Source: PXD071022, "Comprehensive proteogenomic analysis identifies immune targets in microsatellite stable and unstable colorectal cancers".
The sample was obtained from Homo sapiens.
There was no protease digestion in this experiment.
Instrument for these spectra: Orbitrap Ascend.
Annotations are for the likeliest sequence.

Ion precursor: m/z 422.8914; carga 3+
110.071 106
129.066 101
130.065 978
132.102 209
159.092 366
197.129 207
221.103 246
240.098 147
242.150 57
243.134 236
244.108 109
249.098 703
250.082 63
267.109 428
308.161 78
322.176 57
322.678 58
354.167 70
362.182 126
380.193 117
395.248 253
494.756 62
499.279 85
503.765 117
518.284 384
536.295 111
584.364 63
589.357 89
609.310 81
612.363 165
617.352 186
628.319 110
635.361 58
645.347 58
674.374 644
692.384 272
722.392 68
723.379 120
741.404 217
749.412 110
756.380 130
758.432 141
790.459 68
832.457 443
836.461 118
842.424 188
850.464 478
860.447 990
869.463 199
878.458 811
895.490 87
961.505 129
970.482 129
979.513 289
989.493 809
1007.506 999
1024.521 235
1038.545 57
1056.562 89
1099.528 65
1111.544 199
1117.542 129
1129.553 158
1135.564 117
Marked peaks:
132.102 → y1
267.109 → b2
380.193 → b3
536.295 → b4
635.361 → b5
692.384 → b6
878.458 → b7
1007.506 → b8
1135.564 → b9
242.150 → y2-H2O
243.134 → y2-NH3
869.463 → y7-H2O
249.098 → b2-H2O
362.182 → b3-H2O
518.284 → b4-H2O
617.352 → b5-H2O
674.374 → b6-H2O
860.447 → b7-H2O
989.493 → b8-H2O
850.464 → a7
979.513 → a8
244.108 → internal GW
499.279 → internal RVGW
110.071 → imm H
159.092 → imm W
Proposed peptides:
* EHIRVGWEQL (near certain, 99%)
Modifications: none; Theoretical neutral mass: 1265.6517 Da; Mass error: +0.6 ppm; Explained intensity: 60%; Bonds covered: 8 of 9; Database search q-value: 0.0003; Stretches of unproven order: E1-H2